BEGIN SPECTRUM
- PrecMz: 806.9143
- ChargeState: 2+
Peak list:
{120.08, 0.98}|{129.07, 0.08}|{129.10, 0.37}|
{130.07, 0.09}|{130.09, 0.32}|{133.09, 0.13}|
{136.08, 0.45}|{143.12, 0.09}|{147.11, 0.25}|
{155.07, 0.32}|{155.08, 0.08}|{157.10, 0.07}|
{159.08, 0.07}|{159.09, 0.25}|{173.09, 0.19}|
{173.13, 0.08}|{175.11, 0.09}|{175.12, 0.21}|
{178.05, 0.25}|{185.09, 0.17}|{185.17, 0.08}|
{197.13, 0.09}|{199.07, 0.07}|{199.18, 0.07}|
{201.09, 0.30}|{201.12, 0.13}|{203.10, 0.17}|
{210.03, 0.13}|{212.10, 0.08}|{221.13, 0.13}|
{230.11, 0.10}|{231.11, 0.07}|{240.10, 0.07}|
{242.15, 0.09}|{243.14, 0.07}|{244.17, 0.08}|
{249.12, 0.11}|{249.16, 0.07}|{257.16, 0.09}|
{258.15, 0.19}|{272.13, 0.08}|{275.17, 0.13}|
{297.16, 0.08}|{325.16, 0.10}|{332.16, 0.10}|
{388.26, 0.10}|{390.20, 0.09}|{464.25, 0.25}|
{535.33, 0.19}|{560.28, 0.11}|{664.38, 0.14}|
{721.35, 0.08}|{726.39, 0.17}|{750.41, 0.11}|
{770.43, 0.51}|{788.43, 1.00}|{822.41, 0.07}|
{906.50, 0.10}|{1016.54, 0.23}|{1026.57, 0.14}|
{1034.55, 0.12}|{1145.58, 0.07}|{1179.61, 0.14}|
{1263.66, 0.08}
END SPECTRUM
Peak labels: immonium F = 120.08, y1-H2O = 129.10, y1-NH3 = 130.09, y1 = 147.11, y2-NH3 = 258.15, y4 = 535.33, b2 = 203.10, b2-H2O = 185.09, y5 = 664.38, y2 = 275.17, y8 = 1034.55, b3-H2O = 332.16, y7 = 906.50, y3 = 388.26, a2 = 175.11, y2-H2O = 257.16, y10 = 1263.66, y9-NH3 = 1145.58
Match: TTFTQQEIEFLQK (confidence 0.99)
PTMs: none
Molecular formula: C73H113N17O24
Calculated mass: 1611.8144 Da
Mass error: -0.2 ppm
Intensity explained: 34%
Cleavages seen: 9 of 12

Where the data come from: Biological source: Homo sapiens. The digestion used trypsin. Instrument used: Q Exactive. Fragment peaks have been charge-reduced to 1+ wherever their charge could be determined.